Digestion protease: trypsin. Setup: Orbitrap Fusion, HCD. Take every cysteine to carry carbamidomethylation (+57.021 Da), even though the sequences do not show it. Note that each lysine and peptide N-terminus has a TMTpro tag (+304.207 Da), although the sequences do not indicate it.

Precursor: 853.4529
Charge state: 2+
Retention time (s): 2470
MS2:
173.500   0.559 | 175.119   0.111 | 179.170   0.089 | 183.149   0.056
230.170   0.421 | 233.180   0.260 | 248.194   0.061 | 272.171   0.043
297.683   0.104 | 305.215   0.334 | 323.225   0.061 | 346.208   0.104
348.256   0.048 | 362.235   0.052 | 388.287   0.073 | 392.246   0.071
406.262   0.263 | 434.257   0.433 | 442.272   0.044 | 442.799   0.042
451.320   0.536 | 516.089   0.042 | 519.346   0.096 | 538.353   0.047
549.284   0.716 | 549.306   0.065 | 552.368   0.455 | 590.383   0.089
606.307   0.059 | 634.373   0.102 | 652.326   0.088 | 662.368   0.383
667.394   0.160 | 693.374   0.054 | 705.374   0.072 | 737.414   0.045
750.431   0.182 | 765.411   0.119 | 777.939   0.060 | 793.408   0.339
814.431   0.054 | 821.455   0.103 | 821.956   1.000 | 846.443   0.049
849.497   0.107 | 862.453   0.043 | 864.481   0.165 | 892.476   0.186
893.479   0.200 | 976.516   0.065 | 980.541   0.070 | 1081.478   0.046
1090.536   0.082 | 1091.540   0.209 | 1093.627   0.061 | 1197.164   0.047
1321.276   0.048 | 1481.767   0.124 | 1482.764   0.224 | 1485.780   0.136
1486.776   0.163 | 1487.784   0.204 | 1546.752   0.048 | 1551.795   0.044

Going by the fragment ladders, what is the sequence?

Precursor m/z 853.4529 at 2+ works out to 1704.891 Da neutral mass.

The y series is read from the C-terminus and starts from water plus a proton (19.018):
y1 451.320: +432.302 = K(+304.21)
y2 552.368: +101.048 = T
y3 667.394: +115.026 = D
y4 814.431: +147.037 = M(+15.99)
Gap from the last y ion to MH+: 891.47 = an unassigned stretch

The b ions, taken from the N-terminus, build up from a proton (1.007):
b1 434.257: +433.250 = E with the terminal +304.21
b2 549.284: +115.027 = D
b3 662.368: +113.084 = L/I
b4 793.408: +131.040 = M
b5 892.476: +99.068 = V

EDIMVM(+15.99)DTK is the matched peptide, and its calculated mass is 1704.892 Da. The ladders do not distinguish L from I.

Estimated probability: 99%
Peaks accounted for: 451.320 is y1, 552.368 is y2, 667.394 is y3, 814.431 is y4, 434.257 is b1, 549.284 is b2, 662.368 is b3, 793.408 is b4, 892.476 is b5, 750.431 is y4-64, 849.497 is y5-64, 980.541 is y6-64, 1093.627 is y7-64, 1090.536 is b7-64, 406.262 is a1, 634.373 is a3, 765.411 is a4, 864.481 is a5, 821.455 is p-64^2+, 305.215 is cleaved tag, 893.479 is b5 isotope